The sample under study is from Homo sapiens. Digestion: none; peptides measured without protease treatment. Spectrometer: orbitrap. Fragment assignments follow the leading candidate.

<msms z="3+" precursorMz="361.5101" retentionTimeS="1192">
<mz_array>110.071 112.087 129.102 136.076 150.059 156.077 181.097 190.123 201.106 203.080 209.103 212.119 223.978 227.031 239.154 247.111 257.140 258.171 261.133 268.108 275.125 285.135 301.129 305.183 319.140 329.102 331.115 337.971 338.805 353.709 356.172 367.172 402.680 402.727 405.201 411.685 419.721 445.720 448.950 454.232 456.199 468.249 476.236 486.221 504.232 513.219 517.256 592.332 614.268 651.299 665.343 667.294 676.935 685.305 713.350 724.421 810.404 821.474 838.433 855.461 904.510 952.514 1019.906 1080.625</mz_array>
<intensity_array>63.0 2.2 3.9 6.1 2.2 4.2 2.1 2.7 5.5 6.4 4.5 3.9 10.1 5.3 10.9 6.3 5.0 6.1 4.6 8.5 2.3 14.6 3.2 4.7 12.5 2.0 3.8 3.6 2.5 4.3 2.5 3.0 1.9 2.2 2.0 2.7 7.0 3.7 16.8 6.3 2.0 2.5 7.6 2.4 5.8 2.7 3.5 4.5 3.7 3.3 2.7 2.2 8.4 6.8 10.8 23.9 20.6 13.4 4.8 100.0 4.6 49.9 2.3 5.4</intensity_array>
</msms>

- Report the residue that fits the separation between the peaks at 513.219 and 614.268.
  The gap is 101.049, which matches threonine (T), residue mass 101.048.

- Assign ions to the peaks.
  319.140 (y2), 456.199 (y3), 513.219 (y4), 614.268 (y5), 685.305 (y6), 411.685 (y7^2+), 301.129 (y2-H2O), 667.294 (y6-H2O), 402.680 (y7-H2O^2+), 110.071 (imm. H), 136.076 (imm. Y)

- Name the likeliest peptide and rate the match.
  IFHATGHHY (99%)

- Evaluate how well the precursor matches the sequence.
  The theoretical value, m/z 361.5104, yields a relative error of -0.8 ppm.

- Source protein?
  Oxysterol-binding protein 1 (OSBP, P22059), residues 565 to 573.

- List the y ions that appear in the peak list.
  y2, y3, y4, y5, y6 and y7.